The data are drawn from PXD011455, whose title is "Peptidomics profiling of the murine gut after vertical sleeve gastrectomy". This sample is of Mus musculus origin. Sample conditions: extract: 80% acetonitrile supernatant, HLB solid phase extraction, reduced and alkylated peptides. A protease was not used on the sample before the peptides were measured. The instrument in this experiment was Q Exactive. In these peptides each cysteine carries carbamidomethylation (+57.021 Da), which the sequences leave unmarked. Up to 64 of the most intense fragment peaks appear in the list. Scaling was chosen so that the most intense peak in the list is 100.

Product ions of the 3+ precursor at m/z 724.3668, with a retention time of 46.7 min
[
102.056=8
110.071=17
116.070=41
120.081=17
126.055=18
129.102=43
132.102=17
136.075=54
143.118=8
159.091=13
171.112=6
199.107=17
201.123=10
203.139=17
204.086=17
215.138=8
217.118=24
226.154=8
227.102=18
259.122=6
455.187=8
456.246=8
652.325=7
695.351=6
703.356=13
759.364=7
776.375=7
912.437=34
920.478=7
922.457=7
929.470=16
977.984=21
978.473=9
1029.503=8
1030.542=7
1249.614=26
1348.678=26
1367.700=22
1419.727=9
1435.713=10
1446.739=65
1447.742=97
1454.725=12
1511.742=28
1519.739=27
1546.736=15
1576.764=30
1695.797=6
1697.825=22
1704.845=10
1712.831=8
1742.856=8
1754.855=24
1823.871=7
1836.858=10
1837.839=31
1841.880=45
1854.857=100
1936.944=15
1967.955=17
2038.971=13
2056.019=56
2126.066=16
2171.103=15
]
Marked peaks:
imm E: 102.06
y1: 116.07
imm W: 159.09
a2: 171.11
b2: 199.11
y2: 217.12
b4: 456.25
b18-18(2+): 912.44
b19(2+): 977.98
y19-17(2+): 978.47
b13: 1367.70
b14: 1454.73
b15: 1511.74
b16: 1697.83
b17: 1754.86
b18-18: 1823.87
b18: 1841.88
b19-18: 1936.94
b20-17: 2038.97
b20: 2056.02
Suggested sequence: PTKEPKPGSTCLASGWGSITP
Conf.: 98%
PTMs: only the fixed ones
Elemental formula: C95H151N25O31S
Calculated monoisotopic mass: 2170.0729 Da
Mass error: +2.6 ppm
Matched intensity: 33%
Protein: Kallikrein 1-related peptidase b26 (Klk1b26, P36369)
Protein positions: 142-162
Species: Mus musculus